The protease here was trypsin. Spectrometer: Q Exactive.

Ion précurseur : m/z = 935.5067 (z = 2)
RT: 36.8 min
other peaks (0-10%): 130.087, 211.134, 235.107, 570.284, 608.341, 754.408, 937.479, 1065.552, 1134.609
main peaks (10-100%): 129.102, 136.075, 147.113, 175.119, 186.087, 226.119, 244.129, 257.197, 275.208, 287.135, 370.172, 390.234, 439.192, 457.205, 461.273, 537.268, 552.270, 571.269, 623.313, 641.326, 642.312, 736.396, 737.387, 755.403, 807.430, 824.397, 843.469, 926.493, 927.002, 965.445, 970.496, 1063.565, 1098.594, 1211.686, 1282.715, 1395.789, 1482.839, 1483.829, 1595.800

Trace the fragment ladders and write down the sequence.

The 2+ precursor ion, m/z 935.5067, has neutral mass 1868.999 Da.

y ions read from the C-terminal end; the starting point is water plus a proton (19.018):
y1 147.113: +128.095 = K
y2 275.208: +128.095 = K
y3 390.234: +115.026 = D
y4 461.273: +71.039 = A
y5 608.341: +147.068 = F
y 736.396: +128.055 = perhaps Q, or A + G (order unknown)
y 807.430: +71.034 = A
y 970.496: +163.066 = Y
y 1098.594: +128.098 = K
y 1211.686: +113.092 = L/I
y 1282.715: +71.029 = A
y 1395.789: +113.074 = L/I
y 1482.839: +87.050 = S
Gap between the last y ion and the whole peptide (MH+): 387.17 = a gap of unknown composition

b ions in order from the N-terminus, measured from a proton (1.007):
b2 186.087: +185.080 = perhaps A + N, or G + Q (order unknown)
b3 287.135: +101.048 = T
b 1063.565: +776.430 = a gap of unknown composition
b 1134.609: +71.044 = A
b 1595.800: +461.191 = a gap of unknown composition
From: last b ion; to: whole peptide (MH+ - H2O); difference: 256.20 = perhaps K + K

Given the precursor mass, the b ion at 287.135 and the y ion at 1482.839 break bonds that are 101.04 apart: T

Combined: {185.080}TTSLALKYA{128.055}FADKK. These steps give only the mass of each gap. L is written for L/I.

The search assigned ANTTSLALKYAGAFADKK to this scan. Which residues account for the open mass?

185.080 = AN (calculated 185.080)
128.055 = GA (calculated 128.059)
Whole peptide: calculated 1869.000 Da, measured 1868.999.

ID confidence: 99%
Identified fragments: 275.208 [y2] | 129.102 [y1-H2O] | 970.496 [y9] | 1098.594 [y10] | 1211.686 [y11] | 1282.715 [y12] | 807.430 [y8] | 736.396 [y7] | 1595.800 [b16] | 186.087 [b2] | 642.312 [b7-NH3] | 147.113 [y1] | 136.075 [immonium Y] | 370.172 [b4-H2O] | 927.002 [precursor-NH3 2+] | 461.273 [y4] | 390.234 [y3] | 1063.565 [b10] | 641.326 [b7-H2O] | 287.135 [b3] | 257.197 [y2-H2O] | 244.129 [int(DK)] | 1482.839 [y14] | 926.493 [precursor-H2O 2+] | 457.205 [b5-H2O] | 571.269 [b6-NH3] | 1395.789 [y13] | 755.403 [b8-NH3] | 1134.609 [b11] | 608.341 [y5] | 754.408 [b8-H2O] | 235.107 [int(YA)] | 570.284 [b6-H2O] | 130.087 [y1-NH3]